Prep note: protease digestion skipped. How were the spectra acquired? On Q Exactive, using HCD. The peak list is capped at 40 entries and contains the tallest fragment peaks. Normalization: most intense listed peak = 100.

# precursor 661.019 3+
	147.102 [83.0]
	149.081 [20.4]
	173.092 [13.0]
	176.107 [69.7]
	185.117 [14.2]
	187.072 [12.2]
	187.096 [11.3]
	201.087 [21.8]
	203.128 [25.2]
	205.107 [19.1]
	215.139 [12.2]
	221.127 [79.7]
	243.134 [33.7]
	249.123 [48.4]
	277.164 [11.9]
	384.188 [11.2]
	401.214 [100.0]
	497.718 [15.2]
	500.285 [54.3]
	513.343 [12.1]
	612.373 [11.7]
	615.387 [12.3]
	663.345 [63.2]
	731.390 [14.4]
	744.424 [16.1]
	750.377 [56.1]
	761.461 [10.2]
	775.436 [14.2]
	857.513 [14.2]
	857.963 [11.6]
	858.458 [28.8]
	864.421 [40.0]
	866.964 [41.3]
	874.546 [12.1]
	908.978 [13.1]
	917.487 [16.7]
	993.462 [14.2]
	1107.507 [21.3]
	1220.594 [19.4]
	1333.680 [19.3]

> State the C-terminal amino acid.
The residue is glutamate (E).

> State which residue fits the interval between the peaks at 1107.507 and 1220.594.
Observed difference: 113.087. Matching residue: leucine or isoleucine (L/I). Residue mass: 113.084.

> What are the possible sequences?
FTGTIKLLNENSYVPRE
Chance of being right: 99%

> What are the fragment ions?
215.14 internal TI | 221.13 a2+ | 249.12 b2+ | 384.19 y3-NH3+ | 401.21 y3+ | 500.29 y4+ | 663.35 y5+ | 731.39 y12++ | 744.42 b7-NH3+ | 750.38 y6+ | 761.46 b7+ | 857.51 b8-NH3+ | 857.96 y15-H2O++ | 858.46 y15-NH3++ | 864.42 y7+ | 866.96 y15++ | 874.55 b8+ | 908.98 b16-NH3++ | 917.49 b16++ | 993.46 y8+ | 1107.51 y9+ | 1220.59 y10+ | 1333.68 y11+